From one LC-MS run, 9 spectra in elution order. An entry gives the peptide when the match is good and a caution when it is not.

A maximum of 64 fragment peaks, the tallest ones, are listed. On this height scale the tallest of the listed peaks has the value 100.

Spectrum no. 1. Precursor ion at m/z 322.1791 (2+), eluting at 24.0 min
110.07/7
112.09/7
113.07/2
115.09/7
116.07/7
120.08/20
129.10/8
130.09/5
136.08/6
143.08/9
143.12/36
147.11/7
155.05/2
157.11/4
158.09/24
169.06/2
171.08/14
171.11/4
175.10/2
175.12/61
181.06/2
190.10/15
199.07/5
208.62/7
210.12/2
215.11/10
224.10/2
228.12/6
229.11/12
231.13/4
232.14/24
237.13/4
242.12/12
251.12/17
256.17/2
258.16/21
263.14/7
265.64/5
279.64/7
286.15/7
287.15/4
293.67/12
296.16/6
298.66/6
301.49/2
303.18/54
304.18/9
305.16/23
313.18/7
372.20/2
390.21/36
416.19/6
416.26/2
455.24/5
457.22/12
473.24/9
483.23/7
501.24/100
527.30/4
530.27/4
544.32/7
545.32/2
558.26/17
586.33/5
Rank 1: GLT(-h2o)SAGR
Match probability: 90%
Labelled peaks: 175.12 is y1 | 232.14 is y2 | 303.18 is y3 | 390.21 is y4 | 473.24 is y5 | 237.13 is y5++ | 586.33 is y6 | 293.67 is y6++ | 171.11 is b2 | 157.11 is y1-H2O | 158.09 is y1-NH3 | 215.11 is y2-NH3 | 286.15 is y3-NH3 | 372.20 is y4-H2O | 455.24 is y5-H2O | 228.12 is y5-H2O++ | 143.12 is a2 | 143.08 is internal T(-h2o)S-CO | 171.08 is internal T(-h2o)S | 112.09 is imm. R-NH3

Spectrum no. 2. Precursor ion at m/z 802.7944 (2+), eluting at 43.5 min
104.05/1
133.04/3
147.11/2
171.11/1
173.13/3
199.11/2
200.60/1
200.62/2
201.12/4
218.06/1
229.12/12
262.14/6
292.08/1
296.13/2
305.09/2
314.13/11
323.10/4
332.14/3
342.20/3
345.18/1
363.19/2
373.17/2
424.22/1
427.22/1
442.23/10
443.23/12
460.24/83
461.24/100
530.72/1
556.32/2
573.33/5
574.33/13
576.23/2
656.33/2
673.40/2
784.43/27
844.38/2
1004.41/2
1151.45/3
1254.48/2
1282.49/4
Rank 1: SLENRDEC(cam)M(ox)MC(cam)GS
Match probability: 85%
Not ruled out: something unlisted 15%
Labelled peaks: 323.10 is y3 | 201.12 is b2 | 844.38 is b7 | 1004.41 is b8 | 1151.45 is b9 | 576.23 is b9++ | 1282.49 is b10 | 305.09 is y3-H2O | 173.13 is a2 | 104.05 is imm. M | 133.04 is imm. C(cam)

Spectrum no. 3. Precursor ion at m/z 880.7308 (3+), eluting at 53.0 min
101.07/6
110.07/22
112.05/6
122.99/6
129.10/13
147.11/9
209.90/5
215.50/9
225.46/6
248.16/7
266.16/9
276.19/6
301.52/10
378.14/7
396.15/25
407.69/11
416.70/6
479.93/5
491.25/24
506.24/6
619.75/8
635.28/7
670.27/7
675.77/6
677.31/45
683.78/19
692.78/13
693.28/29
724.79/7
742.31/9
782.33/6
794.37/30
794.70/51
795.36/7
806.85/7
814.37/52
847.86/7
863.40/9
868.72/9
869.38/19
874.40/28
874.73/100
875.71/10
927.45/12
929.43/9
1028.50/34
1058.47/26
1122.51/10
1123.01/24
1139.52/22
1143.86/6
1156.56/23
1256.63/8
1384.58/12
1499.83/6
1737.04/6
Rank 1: EEHKEESEEQEVQTLHADENTK selected as M+1
Match probability: 99%
Labelled peaks: 147.11 is y1 | 248.16 is y2 | 491.25 is y4 | 677.31 is y6 | 814.37 is y7 | 407.69 is y7++ | 927.45 is y8 | 1028.50 is y9 | 1156.56 is y10 | 929.43 is y16++ | 1058.47 is y18++ | 1122.51 is y19++ | 794.37 is y20+++ | 396.15 is b3 | 782.33 is b6 | 869.38 is b7 | 692.78 is b11++ | 742.31 is b12++ | 129.10 is y1-H2O | 1139.52 is y10-NH3 | 378.14 is b3-H2O | 506.24 is b4-H2O | 635.28 is b5-H2O | 619.75 is b10-NH3++ | 683.78 is b11-H2O++ | 847.86 is b14-H2O++ | 874.40 is parent-H2O+++ | 874.73 is parent-NH3+++ | 266.16 is internal HK | 101.07 is imm. Q | 110.07 is imm. H | 693.28 is b11++ iso1 | 794.70 is y20+++ iso1 | 1123.01 is y19++ iso1

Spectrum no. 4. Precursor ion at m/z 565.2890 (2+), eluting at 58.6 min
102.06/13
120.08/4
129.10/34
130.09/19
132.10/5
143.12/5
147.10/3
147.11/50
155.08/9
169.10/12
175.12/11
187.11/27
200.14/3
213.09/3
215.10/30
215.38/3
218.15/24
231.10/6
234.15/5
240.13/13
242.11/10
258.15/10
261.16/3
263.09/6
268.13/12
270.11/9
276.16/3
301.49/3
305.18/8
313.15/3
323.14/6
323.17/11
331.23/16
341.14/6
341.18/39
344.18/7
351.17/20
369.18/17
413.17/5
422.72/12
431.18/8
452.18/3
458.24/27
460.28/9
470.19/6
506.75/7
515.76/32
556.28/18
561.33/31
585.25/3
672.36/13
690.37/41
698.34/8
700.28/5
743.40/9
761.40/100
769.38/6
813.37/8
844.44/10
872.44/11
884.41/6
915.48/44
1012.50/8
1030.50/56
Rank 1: VDAT(-h2o)AETELAK
Match probability: 90%
Labelled peaks: 147.11 is y1 | 218.15 is y2 | 331.23 is y3 | 460.28 is y4 | 561.33 is y5 | 690.37 is y6 | 761.40 is y7 | 844.44 is y8 | 422.72 is y8++ | 915.48 is y9 | 458.24 is y9++ | 1030.50 is y10 | 515.76 is y10++ | 215.10 is b2 | 369.18 is b4 | 129.10 is y1-H2O | 130.09 is y1-NH3 | 200.14 is y2-H2O | 672.36 is y6-H2O | 743.40 is y7-H2O | 1012.50 is y10-H2O | 506.75 is y10-H2O++ | 268.13 is b3-H2O | 351.17 is b4-H2O | 187.11 is a2 | 258.15 is a3 | 341.18 is a4 | 556.28 is parent-H2O++ | 155.08 is internal AT(-h2o) | 213.09 is internal ET-H2O | 231.10 is internal ET | 270.11 is internal DAT(-h2o) | 341.14 is internal DAT(-h2o)A | 344.18 is internal TEL | 102.06 is imm. E

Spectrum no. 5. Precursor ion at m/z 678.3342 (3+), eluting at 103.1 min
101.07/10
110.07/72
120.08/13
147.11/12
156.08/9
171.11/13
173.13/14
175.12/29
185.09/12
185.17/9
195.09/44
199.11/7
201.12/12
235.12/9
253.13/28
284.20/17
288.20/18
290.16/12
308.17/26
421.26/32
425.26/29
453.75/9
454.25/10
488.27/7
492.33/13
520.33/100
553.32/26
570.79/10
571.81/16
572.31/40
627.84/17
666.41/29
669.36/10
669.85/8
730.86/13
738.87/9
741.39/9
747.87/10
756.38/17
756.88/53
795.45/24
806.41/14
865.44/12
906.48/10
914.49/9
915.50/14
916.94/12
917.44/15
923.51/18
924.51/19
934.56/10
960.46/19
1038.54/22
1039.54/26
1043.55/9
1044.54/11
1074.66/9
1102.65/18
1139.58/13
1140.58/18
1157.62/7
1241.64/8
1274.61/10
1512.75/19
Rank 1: ISN(deam)SAVSVSNHAALAQFC(cam)R
Match probability: 30%
Not ruled out: something unlisted 70%
Labelled peaks: 175.12 is y1 | 865.44 is y7 | 1274.61 is y11 | 730.86 is y13++ | 916.94 is y17++ | 201.12 is b2 | 960.46 is b10 | 741.39 is b8-H2O | 173.13 is a2 | 101.07 is imm. Q | 110.07 is imm. H | 120.08 is imm. F | 917.44 is y17++ iso1

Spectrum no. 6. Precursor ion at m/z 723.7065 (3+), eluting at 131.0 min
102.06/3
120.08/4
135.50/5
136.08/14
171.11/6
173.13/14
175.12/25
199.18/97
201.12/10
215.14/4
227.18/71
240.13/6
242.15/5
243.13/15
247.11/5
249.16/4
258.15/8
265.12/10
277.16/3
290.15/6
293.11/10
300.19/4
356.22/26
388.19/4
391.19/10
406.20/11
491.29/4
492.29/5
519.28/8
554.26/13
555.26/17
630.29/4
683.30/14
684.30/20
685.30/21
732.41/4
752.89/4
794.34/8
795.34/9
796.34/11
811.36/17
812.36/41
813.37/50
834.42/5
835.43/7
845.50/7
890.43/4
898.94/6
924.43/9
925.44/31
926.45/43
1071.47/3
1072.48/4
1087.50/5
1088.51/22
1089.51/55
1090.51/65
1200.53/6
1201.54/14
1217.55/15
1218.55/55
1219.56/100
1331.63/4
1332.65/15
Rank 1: LGSLEYDENTSIIFRPNAK selected as M+2
Match probability: 80%
Not ruled out: something unlisted 20%
Labelled peaks: 732.41 is y6 | 845.50 is y7 | 752.89 is y13++ | 834.42 is y14++ | 898.94 is y15++ | 171.11 is b2 | 258.15 is b3 | 201.12 is y2-NH3 | 890.43 is y15-NH3++ | 240.13 is b3-H2O | 102.06 is imm. E | 120.08 is imm. F | 136.08 is imm. Y

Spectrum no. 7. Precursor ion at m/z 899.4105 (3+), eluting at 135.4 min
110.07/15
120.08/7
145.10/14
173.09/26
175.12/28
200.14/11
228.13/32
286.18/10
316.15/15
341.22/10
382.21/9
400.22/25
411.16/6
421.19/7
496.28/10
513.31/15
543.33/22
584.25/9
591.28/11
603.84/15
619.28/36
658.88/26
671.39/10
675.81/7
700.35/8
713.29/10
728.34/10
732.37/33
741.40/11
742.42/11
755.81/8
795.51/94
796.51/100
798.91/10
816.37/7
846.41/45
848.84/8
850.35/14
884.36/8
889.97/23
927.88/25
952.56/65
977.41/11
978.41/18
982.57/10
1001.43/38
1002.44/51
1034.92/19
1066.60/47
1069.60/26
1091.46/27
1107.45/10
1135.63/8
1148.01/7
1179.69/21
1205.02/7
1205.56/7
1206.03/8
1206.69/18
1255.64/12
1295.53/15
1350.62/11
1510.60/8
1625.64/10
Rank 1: TAINIIDVSAADSQGMEQHEYMDR selected as M+2
Match probability: 99%
Labelled peaks: 175.12 is y1 | 421.19 is y3 | 584.25 is y4 | 713.29 is y5 | 850.35 is y6 | 978.41 is y7 | 1107.45 is y8 | 1510.60 is y12 | 755.81 is y12++ | 1625.64 is y13 | 848.84 is y14++ | 884.36 is y15++ | 927.88 is y16++ | 977.41 is y17++ | 1034.92 is y18++ | 1091.46 is y19++ | 1148.01 is y20++ | 1205.02 is y21++ | 173.09 is b2 | 286.18 is b3 | 400.22 is b4 | 513.31 is b5 | 1069.60 is b11 | 382.21 is b4-H2O | 496.28 is b5-NH3 | 145.10 is a2 | 341.22 is internal INI | 110.07 is imm. H

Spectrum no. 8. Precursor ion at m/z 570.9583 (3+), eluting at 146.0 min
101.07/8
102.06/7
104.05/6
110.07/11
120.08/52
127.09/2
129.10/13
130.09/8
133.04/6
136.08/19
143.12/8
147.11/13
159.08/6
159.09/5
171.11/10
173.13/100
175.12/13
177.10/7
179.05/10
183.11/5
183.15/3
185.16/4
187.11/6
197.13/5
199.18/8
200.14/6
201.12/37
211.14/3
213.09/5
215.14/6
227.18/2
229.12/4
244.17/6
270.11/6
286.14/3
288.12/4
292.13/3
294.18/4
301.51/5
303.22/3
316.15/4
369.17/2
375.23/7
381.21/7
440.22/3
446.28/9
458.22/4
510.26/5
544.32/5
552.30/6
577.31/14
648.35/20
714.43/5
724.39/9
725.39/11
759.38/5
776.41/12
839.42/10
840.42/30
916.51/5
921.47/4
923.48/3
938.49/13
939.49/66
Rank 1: ASEVAVETFQAMATVR selected as M+1
Match probability: 99%
Labelled peaks: 175.12 is y1 | 375.23 is y3 | 446.28 is y4 | 577.31 is y5 | 648.35 is y6 | 776.41 is y7 | 923.48 is y8 | 159.08 is b2 | 288.12 is b3 | 458.22 is b5 | 759.38 is y7-NH3 | 270.11 is b3-H2O | 369.17 is b4-H2O | 440.22 is b5-H2O | 316.15 is internal SEV | 101.07 is imm. Q | 102.06 is imm. E | 104.05 is imm. M | 120.08 is imm. F

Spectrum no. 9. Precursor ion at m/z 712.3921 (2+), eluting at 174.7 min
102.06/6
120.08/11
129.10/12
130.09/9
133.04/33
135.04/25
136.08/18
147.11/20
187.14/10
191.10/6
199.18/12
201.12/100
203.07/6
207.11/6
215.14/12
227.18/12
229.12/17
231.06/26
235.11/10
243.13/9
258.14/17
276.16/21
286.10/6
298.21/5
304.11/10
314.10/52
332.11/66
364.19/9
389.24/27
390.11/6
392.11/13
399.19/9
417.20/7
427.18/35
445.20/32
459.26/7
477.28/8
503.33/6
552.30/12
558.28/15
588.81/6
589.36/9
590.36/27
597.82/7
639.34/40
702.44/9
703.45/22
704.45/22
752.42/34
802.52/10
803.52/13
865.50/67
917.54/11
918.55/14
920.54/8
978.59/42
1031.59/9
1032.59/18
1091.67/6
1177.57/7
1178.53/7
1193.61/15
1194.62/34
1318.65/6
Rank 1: DDTLILISYLEK selected as M+1
Match probability: 99%
Labelled peaks: 147.11 is y1 | 276.16 is y2 | 389.24 is y3 | 552.30 is y4 | 639.34 is y5 | 752.42 is y6 | 865.50 is y7 | 978.59 is y8 | 1091.67 is y9 | 231.06 is b2 | 332.11 is b3 | 445.20 is b4 | 558.28 is b5 | 129.10 is y1-H2O | 130.09 is y1-NH3 | 258.14 is y2-H2O | 314.10 is b3-H2O | 427.18 is b4-H2O | 203.07 is a2 | 304.11 is a3 | 417.20 is a4 | 187.14 is internal TL-CO | 199.18 is internal LI-CO | 201.12 is internal IS | 215.14 is internal TL | 227.18 is internal LI | 243.13 is internal LE | 364.19 is internal ISY | 477.28 is internal LISY | 102.06 is imm. E | 136.08 is imm. Y

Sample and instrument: A survey of the proteomes of about 100 taxonomically diverse organisms from all kingdoms of life (bacteria, archaea, protists, fungi, plants, animals), measured with one standardized workflow using a microstructured chromatography column. Eukaryotic digests were split into 8 high-pH reversed-phase fractions, while prokaryotes were measured as single runs. The data are used to compare proteome composition across species and to train peptide property prediction. Automated in-StageTip (PreOmics iST) lysis, reduction and alkylation at 95 °C, trypsin/LysC digestion; eukaryotic peptides fractionated into 8 high-pH reversed-phase fractions; nanoLC on uPAC micropillar columns, label-free DDA on Q Exactive HF-X. Recorded for this sample: organism: Gallus gallus; fraction: high-pH fraction 7. The peptides result from digestion with trypsin. Fragmentation: HCD.